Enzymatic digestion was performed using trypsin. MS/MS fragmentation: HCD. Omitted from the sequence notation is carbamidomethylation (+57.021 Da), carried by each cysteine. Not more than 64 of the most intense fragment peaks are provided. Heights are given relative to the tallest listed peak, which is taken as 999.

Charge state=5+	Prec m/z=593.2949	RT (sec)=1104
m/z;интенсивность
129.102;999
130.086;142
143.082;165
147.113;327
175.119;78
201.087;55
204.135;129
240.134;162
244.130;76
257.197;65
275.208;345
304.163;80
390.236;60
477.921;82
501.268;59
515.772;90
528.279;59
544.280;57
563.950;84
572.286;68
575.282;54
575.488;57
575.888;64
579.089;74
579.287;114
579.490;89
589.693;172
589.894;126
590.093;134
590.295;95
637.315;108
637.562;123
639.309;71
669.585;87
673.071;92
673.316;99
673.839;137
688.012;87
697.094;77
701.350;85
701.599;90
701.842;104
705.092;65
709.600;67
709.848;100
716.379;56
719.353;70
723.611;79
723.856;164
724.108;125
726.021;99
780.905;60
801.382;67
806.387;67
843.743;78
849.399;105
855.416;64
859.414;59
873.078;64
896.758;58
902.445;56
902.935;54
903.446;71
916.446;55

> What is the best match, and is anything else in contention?
- AAEKQMKDKQDEEQRLKEEEEDKK 0.99

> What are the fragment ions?
y1-H2O at 129.102, y2 at 275.208, y1 at 147.113, p-H2O^5 at 589.693, b2 at 143.082, y1-NH3 at 130.086, p-NH3^5 iso1 at 590.093, p-NH3^5 at 589.894, y23^5 iso1 at 579.287, b11++ at 637.315, b12++ at 701.842, y17+++ at 726.021, p-NH3^5 iso2 at 590.295, b9++ at 515.772, y23^5 iso2 at 579.490, y13+++ at 563.950, y11+++ at 477.921, a3 at 244.130, y23^5 at 579.089, y2-H2O at 257.197, y3 at 390.236, y12++ at 780.905, b5 at 528.279, y4-H2O at 501.268, b22+++ at 896.758, y11++ at 716.379, b8 at 902.445, y14++ at 902.935